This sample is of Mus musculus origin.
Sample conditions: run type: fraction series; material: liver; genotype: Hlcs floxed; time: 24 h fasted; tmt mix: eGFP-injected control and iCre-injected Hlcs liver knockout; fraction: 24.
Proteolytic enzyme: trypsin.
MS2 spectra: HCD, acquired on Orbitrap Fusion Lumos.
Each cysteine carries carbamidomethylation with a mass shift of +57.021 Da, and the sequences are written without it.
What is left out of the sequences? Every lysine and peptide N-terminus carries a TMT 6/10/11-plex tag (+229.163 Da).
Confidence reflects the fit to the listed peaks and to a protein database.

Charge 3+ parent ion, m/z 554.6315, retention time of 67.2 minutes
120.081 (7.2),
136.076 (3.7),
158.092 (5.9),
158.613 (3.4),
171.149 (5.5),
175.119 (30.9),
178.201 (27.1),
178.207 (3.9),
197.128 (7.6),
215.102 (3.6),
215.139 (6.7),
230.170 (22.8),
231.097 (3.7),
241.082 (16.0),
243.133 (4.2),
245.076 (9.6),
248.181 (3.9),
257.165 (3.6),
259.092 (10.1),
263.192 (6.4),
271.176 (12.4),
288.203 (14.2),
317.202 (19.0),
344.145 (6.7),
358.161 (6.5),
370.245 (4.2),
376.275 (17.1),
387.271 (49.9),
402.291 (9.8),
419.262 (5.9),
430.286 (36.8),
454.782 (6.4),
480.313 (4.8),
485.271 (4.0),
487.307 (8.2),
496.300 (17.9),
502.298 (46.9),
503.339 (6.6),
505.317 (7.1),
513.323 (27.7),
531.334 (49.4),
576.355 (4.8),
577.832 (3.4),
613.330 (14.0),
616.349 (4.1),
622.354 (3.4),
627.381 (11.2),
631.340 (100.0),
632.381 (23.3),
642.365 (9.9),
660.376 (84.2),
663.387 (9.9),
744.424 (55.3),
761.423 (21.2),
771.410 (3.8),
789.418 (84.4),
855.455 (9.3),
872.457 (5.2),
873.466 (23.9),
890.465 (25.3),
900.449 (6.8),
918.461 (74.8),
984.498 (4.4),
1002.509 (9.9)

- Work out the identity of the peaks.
  y1 175.119, y2 288.203, y3 387.271, y4 502.298, y5 631.340, y6 744.424, y7 873.466, y8 1002.509, b1 317.202, b2 430.286, b3 531.334, b4 660.376, b5 789.418, b6 918.461, y1-NH3 158.092, y2-NH3 271.176, y3-NH3 370.245, y4-NH3 485.271, y5-H2O 613.330, y7-H2O 855.455, y8-H2O 984.498, b3-H2O 513.323, b4-H2O 642.365, b5-H2O 771.410, b6-H2O 900.449, a2 402.291, a3 503.339, a4 632.381, a5 761.423, a6 890.465, internal LT-H2O 197.128, internal DV 215.102, internal LT 215.139, internal TE 231.097, internal EE-H2O 241.082, internal EI 243.133, internal ED 245.076, internal EE 259.092, internal EDV 344.145, internal IED 358.161, intact tag 230.170

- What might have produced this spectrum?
  SLTEEEIEDVLR
How sure: almost certain, 99%

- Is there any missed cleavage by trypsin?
  No site was missed.

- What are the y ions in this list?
  y1, y2, y3, y4, y5, y6, y7 and y8.